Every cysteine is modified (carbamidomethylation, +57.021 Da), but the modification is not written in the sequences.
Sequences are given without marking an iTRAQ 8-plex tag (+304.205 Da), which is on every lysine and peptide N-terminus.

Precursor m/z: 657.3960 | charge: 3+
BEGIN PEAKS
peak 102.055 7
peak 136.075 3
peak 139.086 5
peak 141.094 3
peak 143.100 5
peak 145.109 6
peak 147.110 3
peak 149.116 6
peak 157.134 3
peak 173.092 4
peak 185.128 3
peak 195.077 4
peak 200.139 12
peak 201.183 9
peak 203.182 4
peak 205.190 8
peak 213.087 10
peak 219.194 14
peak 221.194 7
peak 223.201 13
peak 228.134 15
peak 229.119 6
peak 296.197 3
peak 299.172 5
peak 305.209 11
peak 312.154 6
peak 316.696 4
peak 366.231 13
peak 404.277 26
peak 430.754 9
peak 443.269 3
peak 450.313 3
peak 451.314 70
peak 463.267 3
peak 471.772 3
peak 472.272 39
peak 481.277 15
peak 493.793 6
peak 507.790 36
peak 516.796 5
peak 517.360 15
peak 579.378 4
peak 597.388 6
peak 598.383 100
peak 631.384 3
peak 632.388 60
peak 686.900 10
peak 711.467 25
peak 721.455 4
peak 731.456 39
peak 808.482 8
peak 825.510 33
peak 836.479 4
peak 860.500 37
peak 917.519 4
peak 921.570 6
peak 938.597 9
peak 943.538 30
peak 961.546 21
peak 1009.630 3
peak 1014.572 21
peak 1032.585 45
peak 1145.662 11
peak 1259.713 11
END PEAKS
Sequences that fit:
#1 VLDVETALNLFK	99%
Modifications: only the fixed ones | Theoretical neutral mass: 1969.1709 Da | Share of listed intensity explained: 69% | Protein's organism: Phaeodactylum tricornutum | Precursor neutral mass: 1969.166 Da | Order not fixed by the main ion series: none
Peak assignments: {"y1": 451.314, "y2": 598.383, "y3": 711.467, "y4": 825.510, "y5": 938.597, "y6": 1009.630, "b1": 404.277, "b2": 517.360, "b3": 632.388, "b4": 731.456, "b5": 860.500, "b6": 961.546, "b7": 1032.585, "b8": 1145.662, "b9": 1259.713, "y4-NH3": 808.482, "y5-NH3": 921.570, "b6-H2O": 943.538, "b7-H2O": 1014.572, "int AL-CO": 157.134, "int TA": 173.092, "int AL": 185.128, "int LN-CO": 200.139, "int LN": 228.134, "int LD": 229.119, "int ALN": 299.172, "immonium E": 102.055, "whole tag": 305.209}

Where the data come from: Sampled organism(s): Phaeodactylum tricornutum. Sample details: material: cells. The protease used was trypsin. Mass spectrometer used: LTQ Orbitrap Velos.